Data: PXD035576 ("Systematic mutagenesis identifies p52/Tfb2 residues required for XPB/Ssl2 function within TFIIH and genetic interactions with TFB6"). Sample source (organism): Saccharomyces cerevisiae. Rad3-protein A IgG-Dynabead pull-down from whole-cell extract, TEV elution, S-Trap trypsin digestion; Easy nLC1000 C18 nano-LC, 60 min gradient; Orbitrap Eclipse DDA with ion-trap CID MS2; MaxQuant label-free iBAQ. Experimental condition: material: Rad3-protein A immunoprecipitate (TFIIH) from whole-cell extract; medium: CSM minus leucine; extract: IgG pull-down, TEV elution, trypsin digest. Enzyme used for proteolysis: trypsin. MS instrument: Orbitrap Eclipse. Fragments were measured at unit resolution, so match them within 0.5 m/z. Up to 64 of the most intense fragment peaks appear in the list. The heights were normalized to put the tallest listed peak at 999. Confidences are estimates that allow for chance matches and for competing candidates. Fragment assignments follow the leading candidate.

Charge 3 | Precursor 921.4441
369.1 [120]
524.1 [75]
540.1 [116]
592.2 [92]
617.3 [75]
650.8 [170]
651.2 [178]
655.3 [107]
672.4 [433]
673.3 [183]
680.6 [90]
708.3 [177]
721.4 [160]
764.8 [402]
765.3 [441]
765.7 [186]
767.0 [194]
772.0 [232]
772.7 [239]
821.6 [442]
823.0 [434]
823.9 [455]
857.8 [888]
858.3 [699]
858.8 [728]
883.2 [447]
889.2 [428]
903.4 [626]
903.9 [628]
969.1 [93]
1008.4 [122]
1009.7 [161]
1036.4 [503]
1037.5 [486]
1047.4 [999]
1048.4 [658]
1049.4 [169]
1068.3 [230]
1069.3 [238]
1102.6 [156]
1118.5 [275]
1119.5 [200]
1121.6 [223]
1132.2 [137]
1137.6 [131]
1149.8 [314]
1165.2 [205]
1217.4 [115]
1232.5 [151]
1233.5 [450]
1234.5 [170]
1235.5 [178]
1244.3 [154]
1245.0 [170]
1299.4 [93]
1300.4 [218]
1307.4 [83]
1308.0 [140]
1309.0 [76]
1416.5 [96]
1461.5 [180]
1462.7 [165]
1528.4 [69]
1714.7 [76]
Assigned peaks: y11 = 1118.5; y12 = 1233.5; y12++ = 617.3; y14 = 1461.5; y17 = 1714.7; y17++ = 857.8; y23++ = 1217.4; b5 = 540.1; b9 = 1047.4; b9++ = 524.1; b12 = 1300.4; b12++ = 651.2; b13++ = 708.3; b14 = 1528.4; b14++ = 765.3; b22++ = 1137.6; b25++ = 1308.0; y15-H2O++ = 772.0; y21-H2O++ = 1102.6; b9 iso1 = 1048.4; y11 iso1 = 1119.5; y12 iso1 = 1234.5; y14 iso1 = 1462.7
Proposed peptide: GNRPDFTMQPGVDIN[+0.9840]GNSDGTVDILK selected as M+1 (45%); GNRPDFTMQPGVDINGN[+0.9840]SDGTVDILK selected as M+1 (40%)
Source protein: General transcription and DNA repair factor IIH subunit TFB1 (TFB1, P32776)
Location: 351-376
Taxon: Saccharomyces cerevisiae
Neutral mass: 2761.310 Da (M+1 peak)